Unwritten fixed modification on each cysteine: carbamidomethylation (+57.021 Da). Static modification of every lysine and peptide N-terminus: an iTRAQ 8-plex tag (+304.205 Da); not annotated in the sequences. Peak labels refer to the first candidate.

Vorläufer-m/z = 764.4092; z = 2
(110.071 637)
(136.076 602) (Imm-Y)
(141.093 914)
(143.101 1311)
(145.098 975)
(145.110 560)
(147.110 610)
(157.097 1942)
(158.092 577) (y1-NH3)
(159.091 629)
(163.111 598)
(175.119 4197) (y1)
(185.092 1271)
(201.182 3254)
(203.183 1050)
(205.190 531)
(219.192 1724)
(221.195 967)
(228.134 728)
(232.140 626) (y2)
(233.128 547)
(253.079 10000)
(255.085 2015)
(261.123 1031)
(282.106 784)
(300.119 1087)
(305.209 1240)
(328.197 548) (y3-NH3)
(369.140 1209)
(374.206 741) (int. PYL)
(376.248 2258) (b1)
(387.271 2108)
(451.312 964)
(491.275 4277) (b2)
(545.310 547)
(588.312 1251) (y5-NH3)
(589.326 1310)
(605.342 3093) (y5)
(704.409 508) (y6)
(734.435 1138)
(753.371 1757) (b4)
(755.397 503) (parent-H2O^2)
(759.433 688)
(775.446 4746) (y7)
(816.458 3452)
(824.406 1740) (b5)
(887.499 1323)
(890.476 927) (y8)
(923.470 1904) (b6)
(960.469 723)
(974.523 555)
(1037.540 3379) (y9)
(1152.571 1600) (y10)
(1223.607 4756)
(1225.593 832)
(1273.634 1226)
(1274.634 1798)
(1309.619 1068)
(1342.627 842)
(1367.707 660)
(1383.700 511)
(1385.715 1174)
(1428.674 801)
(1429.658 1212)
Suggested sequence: ADFDAVPYLGR (very high)
PTMs: only the fixed ones; Theoretical neutral mass: 1526.8036 Da; Mass error: +0.2 ppm; Cleavages seen: 8 of 10; Protein match: Uncharacterized protein (C7M84_008705, A0A3R7PIC1); Order not shown by the fragments: P7-L9

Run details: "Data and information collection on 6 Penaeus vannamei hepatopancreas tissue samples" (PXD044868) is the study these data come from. The biological material was derived from Penaeus vannamei. Recorded for this sample: material: hepatopancreas; treatment: white spot syndrome virus infection; time: 12 h post infection. The proteins had been digested by trypsin. Instrument = Q Exactive HF.